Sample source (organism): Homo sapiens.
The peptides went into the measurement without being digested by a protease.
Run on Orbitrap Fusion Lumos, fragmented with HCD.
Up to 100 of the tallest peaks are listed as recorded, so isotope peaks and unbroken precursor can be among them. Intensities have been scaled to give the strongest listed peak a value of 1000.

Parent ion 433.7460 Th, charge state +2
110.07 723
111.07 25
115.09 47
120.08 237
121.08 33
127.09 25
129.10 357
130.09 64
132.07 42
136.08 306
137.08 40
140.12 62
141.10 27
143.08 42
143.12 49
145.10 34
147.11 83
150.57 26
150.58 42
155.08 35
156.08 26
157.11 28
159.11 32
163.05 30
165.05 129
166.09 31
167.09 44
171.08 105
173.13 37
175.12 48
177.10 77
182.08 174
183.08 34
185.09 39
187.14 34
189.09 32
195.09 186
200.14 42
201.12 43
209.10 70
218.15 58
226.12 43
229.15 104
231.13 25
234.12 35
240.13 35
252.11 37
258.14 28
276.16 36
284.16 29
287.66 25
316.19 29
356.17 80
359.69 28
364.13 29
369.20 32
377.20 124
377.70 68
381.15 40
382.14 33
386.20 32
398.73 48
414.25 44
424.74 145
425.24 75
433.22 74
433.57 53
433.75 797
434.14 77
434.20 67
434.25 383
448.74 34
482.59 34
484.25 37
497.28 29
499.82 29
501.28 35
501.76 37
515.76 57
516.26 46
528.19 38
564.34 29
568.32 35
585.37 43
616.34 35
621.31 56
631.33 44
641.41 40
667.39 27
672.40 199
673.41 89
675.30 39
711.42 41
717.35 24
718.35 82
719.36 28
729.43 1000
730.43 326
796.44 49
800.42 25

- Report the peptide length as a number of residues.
  The peptide is 8 residues long.

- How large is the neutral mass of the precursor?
  865.477 Da, the result of (m/z minus 1.00728) times 2.

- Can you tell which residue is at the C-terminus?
  It is leucine or isoleucine (L/I).

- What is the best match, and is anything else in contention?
  HGSIRSPL (very high)

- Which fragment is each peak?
  729.43 is y7 | 433.75 is parent^2 | 110.07 is imm. H | 434.25 is parent^2+i | 730.43 is y7+i | 672.40 is y6 | 195.09 is b2 | 424.74 is parent-H2O^2 | 229.15 is y2 | 673.41 is y6+i | 425.24 is parent-H2O^2+i | 621.31 is b6-NH3 | 167.09 is a2 | 414.25 is int. GSIR | 585.37 is y5 | 711.42 is y7-H2O | 276.16 is b5^2 | 240.13 is int. GSI-H2O | 316.19 is y3 | 258.14 is int. GSI | 111.07 is imm. H+i

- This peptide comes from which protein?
  Large ribosomal subunit protein uL4m (MRPL4, Q9BYD3), residues 138 to 145.